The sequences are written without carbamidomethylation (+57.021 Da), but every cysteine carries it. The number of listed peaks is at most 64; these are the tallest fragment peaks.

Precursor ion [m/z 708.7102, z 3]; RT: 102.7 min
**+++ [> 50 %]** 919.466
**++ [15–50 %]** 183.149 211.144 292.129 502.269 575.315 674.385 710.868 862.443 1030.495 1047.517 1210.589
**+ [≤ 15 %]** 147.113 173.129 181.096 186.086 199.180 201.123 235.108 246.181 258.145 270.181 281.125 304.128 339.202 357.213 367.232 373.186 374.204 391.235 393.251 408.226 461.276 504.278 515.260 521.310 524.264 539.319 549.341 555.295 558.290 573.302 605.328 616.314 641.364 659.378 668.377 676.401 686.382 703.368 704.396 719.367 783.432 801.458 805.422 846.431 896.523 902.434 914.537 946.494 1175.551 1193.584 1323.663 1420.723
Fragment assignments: 147.113 is y1 +K, 246.181 is y2 +V, 461.276 is y4 +SQ, 575.315 is y5 +N, 674.385 is y6 +V, 805.422 is y7 +M, 862.443 is y8 +G, 919.466 is y9 +G, 1047.517 is y10 +Q, 524.264 is y10 2+, 1210.589 is y11 +Y, 1323.663 is y12 +I, 1420.723 is y13 +P, 710.868 is y13 2+, 270.181 is b3 +VGL, 357.213 is b4 +S, 504.278 is b5 +F, 704.396 is b7 +SL, 801.458 is b8 +P, 914.537 is b9 +I, 558.290 is y5-NH3, 902.434 is y9-NH3, 1030.495 is y10-NH3, 515.260 is y10-H2O 2+, 339.202 is b4-H2O, 573.302 is b6-H2O, 686.382 is b7-H2O, 783.432 is b8-H2O, 896.523 is b9-H2O, 676.401 is a7, 173.129 is int(LS-CO), 183.149 is int(LP-CO), 186.086 is int(QG), 201.123 is int(LS), 211.144 is int(LP), 235.108 is int(SF), 258.145 is int(GLS), 292.129 is int(YQ), 502.269 is int(PIYQ)
Top candidate: VGLSFSLPIYQGGMVNSQVK (0.99)
Mods: none
Monoisotopic mass: 2123.1085 Da
Backbone bonds with an ion: 15 of 19
Protein: Outer membrane protein TolC (tolC, P02930)
Taxon: Escherichia coli
Neutral mass: 2123.109 Da
Order taken from the database: V1-L3, S6-L7, S17-Q18

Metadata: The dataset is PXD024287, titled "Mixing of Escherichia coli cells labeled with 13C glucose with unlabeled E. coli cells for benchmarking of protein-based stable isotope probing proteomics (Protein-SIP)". Species of origin: Escherichia coli. Sample conditions: strain: K-12; material: cell pellet; medium: M9 minimal medium with glucose. The peptides result from digestion with trypsin. Fragmentation was carried out by HCD, with Q Exactive Plus as the instrument.